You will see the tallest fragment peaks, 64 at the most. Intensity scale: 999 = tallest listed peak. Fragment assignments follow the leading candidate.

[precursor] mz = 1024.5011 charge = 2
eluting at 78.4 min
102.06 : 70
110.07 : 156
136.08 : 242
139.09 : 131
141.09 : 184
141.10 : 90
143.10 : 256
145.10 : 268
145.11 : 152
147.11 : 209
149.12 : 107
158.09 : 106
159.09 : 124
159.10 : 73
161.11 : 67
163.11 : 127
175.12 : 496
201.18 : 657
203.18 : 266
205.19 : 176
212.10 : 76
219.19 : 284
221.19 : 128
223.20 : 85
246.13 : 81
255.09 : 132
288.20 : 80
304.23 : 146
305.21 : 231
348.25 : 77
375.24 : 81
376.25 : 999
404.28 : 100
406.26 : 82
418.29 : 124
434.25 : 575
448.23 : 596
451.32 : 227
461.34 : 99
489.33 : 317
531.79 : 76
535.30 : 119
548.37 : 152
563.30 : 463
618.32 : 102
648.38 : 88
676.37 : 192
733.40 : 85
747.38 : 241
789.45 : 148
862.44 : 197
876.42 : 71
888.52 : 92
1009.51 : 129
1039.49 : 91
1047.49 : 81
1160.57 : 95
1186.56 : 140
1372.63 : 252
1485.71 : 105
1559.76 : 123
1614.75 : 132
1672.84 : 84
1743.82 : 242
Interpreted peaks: 175.12 -> y1 | 288.20 -> y2 | 448.23 -> y3 | 747.38 -> y6 | 876.42 -> y7 | 1039.49 -> y8 | 1186.56 -> y9 | 1372.63 -> y11 | 1485.71 -> y12 | 1614.75 -> y13 | 434.25 -> b1 | 563.30 -> b2 | 676.37 -> b3 | 733.40 -> b4 | 862.44 -> b5 | 1009.51 -> b6 | 158.09 -> y1-NH3 | 406.26 -> a1 | 535.30 -> a2 | 648.38 -> a3 | 102.06 -> E immonium | 136.08 -> Y immonium
Top candidate: (itraq8)-EQ(deam)LGEFYEALDC(cam)LR - confident, 99%
Mods: an iTRAQ 8-plex tag on the N-terminus, deamidation on Q2 and carbamidomethylation on C12; Elemental formula: C83[13C]7H138N21[15N]O30S; Calculated mass: 2046.9875 Da; Mass error: +0.1 ppm; Taxon: Homo sapiens; Residues the ladder does not order: A9-D11

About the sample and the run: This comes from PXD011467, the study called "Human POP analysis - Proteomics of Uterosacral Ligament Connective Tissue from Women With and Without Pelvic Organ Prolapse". Sampled organism(s): Homo sapiens. Sample conditions: material: uterosacral ligament connective tissue. Protein cleavage by trypsin. The instrument used was Q Exactive.